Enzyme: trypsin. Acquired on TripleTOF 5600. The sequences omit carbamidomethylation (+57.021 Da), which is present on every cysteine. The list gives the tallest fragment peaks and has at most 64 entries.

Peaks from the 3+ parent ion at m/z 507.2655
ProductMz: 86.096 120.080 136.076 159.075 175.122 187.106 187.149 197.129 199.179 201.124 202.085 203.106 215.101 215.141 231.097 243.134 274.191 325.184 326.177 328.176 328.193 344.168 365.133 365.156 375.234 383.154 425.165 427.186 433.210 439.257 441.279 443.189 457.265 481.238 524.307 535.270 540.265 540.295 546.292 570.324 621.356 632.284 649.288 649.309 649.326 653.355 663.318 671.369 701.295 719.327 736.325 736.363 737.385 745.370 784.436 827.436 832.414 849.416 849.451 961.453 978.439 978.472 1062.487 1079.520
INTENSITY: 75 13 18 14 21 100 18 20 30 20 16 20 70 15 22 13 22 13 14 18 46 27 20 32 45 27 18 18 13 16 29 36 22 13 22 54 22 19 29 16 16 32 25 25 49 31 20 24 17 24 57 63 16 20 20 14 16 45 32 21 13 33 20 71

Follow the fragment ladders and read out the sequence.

The neutral mass calculated from the precursor m/z 507.2655 and charge 3+ is 1518.775 Da.

y fragments, read from the C-terminus, starting with one water and one proton (19.018):
y1 175.122: +156.104 = R
y2 274.191: +99.069 = V
y3 375.234: +101.043 = T
y4 535.270: +160.036 = C(+57.02)
y5 649.309: +114.039 = N
y7 849.416: +200.107 = a gap, perhaps L/I + S, or T + V
y8 978.472: +129.056 = E
y9 1079.520: +101.048 = T
Last y ion to MH+: 440.26 = a stretch of undetermined residues

The b series goes from the N-terminus, and its starting value is a proton (1.007):
b2 215.101: +214.094 = a gap, perhaps D + V
b3 328.193: +113.092 = L/I
b4 441.279: +113.086 = L/I
b6 671.369: +230.090 = a gap, perhaps E + T, or M + V
b7 784.436: +113.067 = L/I

Between the cleavages of b 784.436 and y 649.309, by the precursor mass: 87.04 = S

That gives [gap 214.094]LLTELSNCTVR; these steps do not settle the rest. Mass does not tell L from I, so L stands for either.

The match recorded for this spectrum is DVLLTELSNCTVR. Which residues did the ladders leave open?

214.094: DV, 214.095 by calculation
Whole peptide: calculated 1518.771 Da, measured 1518.775.

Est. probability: 99%
Fragment ions: 175.122 [y1] | 274.191 [y2] | 375.234 [y3] | 535.270 [y4] | 649.309 [y5] | 849.416 [y7] | 978.472 [y8] | 1079.520 [y9] | 540.265 [y9++] | 653.355 [y11++] | 215.101 [b2] | 328.193 [b3] | 441.279 [b4] | 671.369 [b6] | 784.436 [b7] | 632.284 [y5-NH3] | 719.327 [y6-NH3] | 832.414 [y7-NH3] | 961.453 [y8-NH3] | 1062.487 [y9-NH3] | 524.307 [b5-H2O] | 187.106 [a2] | 197.129 [LT-H2O internal] | 201.124 [LS internal] | 202.085 [SN internal] | 215.141 [LT internal] | 243.134 [EL internal] | 86.096 [imm. L/I]